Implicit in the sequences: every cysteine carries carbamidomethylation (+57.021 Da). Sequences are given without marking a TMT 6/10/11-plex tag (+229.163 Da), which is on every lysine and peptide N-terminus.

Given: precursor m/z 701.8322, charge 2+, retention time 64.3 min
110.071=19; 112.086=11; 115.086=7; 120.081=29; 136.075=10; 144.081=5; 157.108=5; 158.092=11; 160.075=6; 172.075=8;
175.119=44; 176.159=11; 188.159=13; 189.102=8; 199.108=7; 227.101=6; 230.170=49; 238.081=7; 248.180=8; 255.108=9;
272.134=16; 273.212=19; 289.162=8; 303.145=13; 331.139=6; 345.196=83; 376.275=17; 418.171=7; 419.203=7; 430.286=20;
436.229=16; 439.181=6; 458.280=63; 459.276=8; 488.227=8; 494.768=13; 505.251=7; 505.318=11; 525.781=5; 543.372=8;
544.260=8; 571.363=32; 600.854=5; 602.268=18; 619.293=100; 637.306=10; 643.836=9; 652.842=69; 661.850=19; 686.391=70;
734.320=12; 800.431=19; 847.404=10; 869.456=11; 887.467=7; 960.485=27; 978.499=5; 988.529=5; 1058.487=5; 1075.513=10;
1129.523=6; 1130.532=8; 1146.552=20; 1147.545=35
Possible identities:
#1 DLIDNS[Phospho]FNR (0.99)
PTMs: phosphorylation on S6
Chemical formula: C54[13C]4H93N15[15N]O22P
Precursor mass error: +0.4 ppm
Explained intensity: 64%
Cleavages seen: 8 of 8
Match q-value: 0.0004
Protein: pre-rRNA 2'-O-ribose RNA methyltransferase FTSJ3 (FTSJ3, Q8IY81)
Residues: 683-691
Measured neutral mass: 1401.650 Da
Assigned peaks: 619.293 [y5-H3PO4], 345.196 [b1], 686.391 [b4], 652.842 [prec-H3PO4++], 458.280 [b2], 230.170 [cleaved tag], 175.119 [y1], 571.363 [b3], 120.081 [imm F], 960.485 [y8-H3PO4], 430.286 [a2], 800.431 [b5], 272.134 [y2-NH3], 436.229 [y3], 734.320 [y6-H3PO4], 112.086 [imm R-NH3], 869.456 [b6-H3PO4], 158.092 [y1-NH3], 847.404 [y7-H3PO4], 543.372 [a3], 289.162 [y2], 505.251 [y4-H3PO4], 419.203 [y3-NH3], 157.108 [y1-H2O]

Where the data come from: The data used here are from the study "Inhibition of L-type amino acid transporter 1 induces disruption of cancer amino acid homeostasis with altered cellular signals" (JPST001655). Biological source: Homo sapiens. Recorded for this sample: material: biliary tract cancer cells; strain: KKU-055; time: 30 min; extract: Fe(III)-IMAC phosphopeptide enrichment. The proteins were cleaved with trypsin. For these measurements the instrument was Q Exactive.